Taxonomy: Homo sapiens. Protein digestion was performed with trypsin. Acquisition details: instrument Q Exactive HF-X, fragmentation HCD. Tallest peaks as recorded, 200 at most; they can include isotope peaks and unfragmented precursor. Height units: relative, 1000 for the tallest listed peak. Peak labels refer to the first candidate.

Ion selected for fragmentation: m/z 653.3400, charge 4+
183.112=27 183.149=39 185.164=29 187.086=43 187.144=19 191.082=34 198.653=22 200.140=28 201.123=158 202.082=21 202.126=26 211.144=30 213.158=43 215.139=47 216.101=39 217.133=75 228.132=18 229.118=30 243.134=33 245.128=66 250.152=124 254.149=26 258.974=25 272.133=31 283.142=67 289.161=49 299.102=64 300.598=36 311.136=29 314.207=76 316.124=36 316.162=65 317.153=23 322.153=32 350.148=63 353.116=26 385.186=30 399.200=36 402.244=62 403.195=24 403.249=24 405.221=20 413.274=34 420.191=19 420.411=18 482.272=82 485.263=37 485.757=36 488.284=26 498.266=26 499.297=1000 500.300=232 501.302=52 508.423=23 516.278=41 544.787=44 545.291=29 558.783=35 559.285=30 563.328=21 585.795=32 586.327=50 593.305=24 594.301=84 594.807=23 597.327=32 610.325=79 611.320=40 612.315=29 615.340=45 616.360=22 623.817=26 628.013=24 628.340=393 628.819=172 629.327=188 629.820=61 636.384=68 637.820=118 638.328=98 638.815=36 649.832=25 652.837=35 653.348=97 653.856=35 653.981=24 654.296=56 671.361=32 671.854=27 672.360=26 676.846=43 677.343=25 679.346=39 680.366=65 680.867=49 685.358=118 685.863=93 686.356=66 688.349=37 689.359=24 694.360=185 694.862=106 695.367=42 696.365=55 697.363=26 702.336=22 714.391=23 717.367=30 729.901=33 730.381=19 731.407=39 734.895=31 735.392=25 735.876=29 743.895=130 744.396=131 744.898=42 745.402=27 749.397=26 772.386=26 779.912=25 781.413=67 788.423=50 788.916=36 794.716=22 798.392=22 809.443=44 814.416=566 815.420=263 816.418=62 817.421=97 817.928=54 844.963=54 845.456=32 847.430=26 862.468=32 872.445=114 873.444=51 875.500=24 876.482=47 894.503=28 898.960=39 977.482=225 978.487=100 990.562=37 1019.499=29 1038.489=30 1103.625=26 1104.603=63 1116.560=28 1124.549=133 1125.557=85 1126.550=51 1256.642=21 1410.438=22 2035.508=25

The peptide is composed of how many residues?
Residue count: 22.

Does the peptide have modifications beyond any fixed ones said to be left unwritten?
No, nothing to report.

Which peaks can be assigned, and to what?
y2+ 289.161; y3+ 402.244; y4+ 499.297; y4++ 250.152; y5+ 628.340; y6+ 814.416; y7+ 977.482; y8+ 1124.549; y9++ 612.315; b6+ 671.361; b8+ 872.445; b10+ 1116.560; b10++ 558.783; b11++ 594.301; b12++ 637.820; b13++ 694.360; b14++ 743.895; b15++ 817.421; b16++ 898.960; y2-NH3+ 272.133; y4-NH3+ 482.272; y5-H2O+ 610.325; y5-NH3+ 611.320; y6-NH3++ 399.200; b11-NH3++ 585.795; b12-H2O++ 628.819; b13-H2O++ 685.358; b14-H2O++ 734.895; internal-SL-H2O 183.112; internal-PL-CO 183.149; internal-LV-CO 185.164; internal-LN-CO 200.140; internal-SL 201.123; internal-SN 202.082; internal-PL 211.144; internal-LV 213.158; internal-EL-CO 215.139; internal-PF-CO 217.133; internal-LN 228.132; internal-LD 229.118; internal-EL 243.134; internal-PF 245.128; internal-FY-CO 283.142; internal-FY 311.136; internal-PFA 316.162; internal-YW-CO 322.153; internal-YW 350.148; internal-PFAS 403.195; internal-PFASL 516.278; internal-SL isotope 202.126; y3+ isotope 403.249; y4+ isotope 500.300; y4+ 2nd isotope 501.302; b10++ isotope 559.285; b11++ isotope 594.807; b6+ isotope 672.360; b13-H2O++ isotope 685.863; b13++ isotope 694.862; b13++ 2nd isotope 695.367; b14-H2O++ isotope 735.392; b14++ isotope 744.396; b14++ 2nd isotope 744.898; b14++ 3rd isotope 745.402; y6+ isotope 815.420; y6+ 2nd isotope 816.418; b15++ isotope 817.928; b8+ isotope 873.444; y7+ isotope 978.487; y8+ isotope 1125.557; y8+ 2nd isotope 1126.550

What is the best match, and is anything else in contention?
KGKELDSNPFASLVFYWEPLNR
Conf.: secure, 99%

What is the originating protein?
Pyridoxine-5'-phosphate oxidase (PNPO, Q9NVS9), residues 117 to 138.

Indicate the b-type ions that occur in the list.
b6, b8, b10, b11, b12, b13, b14, b15 and b16.